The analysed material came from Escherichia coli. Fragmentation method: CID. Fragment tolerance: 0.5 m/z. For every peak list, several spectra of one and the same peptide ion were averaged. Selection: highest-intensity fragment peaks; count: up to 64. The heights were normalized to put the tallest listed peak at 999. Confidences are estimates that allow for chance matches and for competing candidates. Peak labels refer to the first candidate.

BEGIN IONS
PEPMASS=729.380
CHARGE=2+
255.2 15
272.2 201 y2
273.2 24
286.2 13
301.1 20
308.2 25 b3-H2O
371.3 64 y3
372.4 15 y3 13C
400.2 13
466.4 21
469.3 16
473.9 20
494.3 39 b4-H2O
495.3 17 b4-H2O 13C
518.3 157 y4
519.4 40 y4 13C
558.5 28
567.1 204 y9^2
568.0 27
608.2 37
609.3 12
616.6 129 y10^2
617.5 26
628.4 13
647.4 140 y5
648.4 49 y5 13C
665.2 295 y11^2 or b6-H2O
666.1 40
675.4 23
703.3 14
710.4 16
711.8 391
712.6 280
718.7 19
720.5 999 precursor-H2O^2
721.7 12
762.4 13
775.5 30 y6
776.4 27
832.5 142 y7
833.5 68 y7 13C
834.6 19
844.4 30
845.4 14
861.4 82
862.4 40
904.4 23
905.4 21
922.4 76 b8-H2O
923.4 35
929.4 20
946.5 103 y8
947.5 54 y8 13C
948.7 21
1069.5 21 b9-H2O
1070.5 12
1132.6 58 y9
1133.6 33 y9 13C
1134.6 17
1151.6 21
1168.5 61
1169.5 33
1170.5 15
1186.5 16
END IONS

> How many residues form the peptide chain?
12 residues long.

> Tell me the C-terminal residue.
Residue: arginine (R).

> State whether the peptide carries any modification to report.
No modification to report.

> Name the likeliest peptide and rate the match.
EPVWNGKEFVPR
Conf.: 99%